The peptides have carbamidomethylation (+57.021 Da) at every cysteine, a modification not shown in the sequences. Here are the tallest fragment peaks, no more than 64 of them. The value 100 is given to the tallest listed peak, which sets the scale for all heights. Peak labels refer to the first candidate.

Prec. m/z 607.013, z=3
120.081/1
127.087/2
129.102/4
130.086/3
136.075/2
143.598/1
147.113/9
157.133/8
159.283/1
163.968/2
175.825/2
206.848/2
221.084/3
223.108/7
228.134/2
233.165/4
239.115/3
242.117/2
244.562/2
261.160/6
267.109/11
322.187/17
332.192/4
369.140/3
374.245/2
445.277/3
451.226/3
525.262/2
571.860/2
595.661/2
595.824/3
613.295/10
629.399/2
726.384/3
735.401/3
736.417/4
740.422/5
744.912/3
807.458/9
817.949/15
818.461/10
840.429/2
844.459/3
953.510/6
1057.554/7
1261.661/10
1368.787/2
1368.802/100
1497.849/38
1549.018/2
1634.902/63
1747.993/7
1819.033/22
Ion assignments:
| m/z | ion |
|---|---|
| 147.11 | y1 +K |
| 332.19 | y4 +GGA |
| 445.28 | y5 +L |
| 629.40 | y7 +AI |
| 571.86 | y11 2+ |
| 1368.80 | y13 +PE |
| 1497.85 | y14 +E |
| 1634.90 | y15 +H |
| 817.95 | y15 2+ |
| 1747.99 | y16 +L |
| 322.19 | b3 +ALH |
| 451.23 | b4 +E |
| 595.82 | b10 2+ |
| 1261.66 | b11 +A |
| 129.10 | y1-H2O |
| 130.09 | y1-NH3 |
| 740.42 | y14-H2O 2+ |
| 157.13 | a2 |
| 1819.03 | parent |
| 228.13 | internal LGG |
| 233.17 | internal FL-CO |
| 239.12 | internal HE-CO |
| 261.16 | internal FL |
| 267.11 | internal HE |
| 120.08 | imm. F |
Match: ALHEPERPFLAILGGAK
Confidence in the match: 99%
Close rivals: none close
Modified residues: none | Formula: C84H135N23O22 | Monoisotopic mass: 1818.0152 Da | Intensity explained: 77% | Bond coverage: 10 of 16 | Residues the ladder does not order: P5-E6, R7-L10, G14-A16

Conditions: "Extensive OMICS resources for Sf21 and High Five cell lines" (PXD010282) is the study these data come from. Organisms in this study: Spodoptera frugiperda and Trichoplusia ni. Experimental condition: strain: High Five; material: cells; extract: tryptic peptides, high pH reversed-phase prefractionated; method: MaxQuant Andromeda peak list, HCD FTMS. The peptides come from proteins digested with trypsin. Peaks come from MaxQuant's processed lists, in which most multiply charged fragments are given as 1+.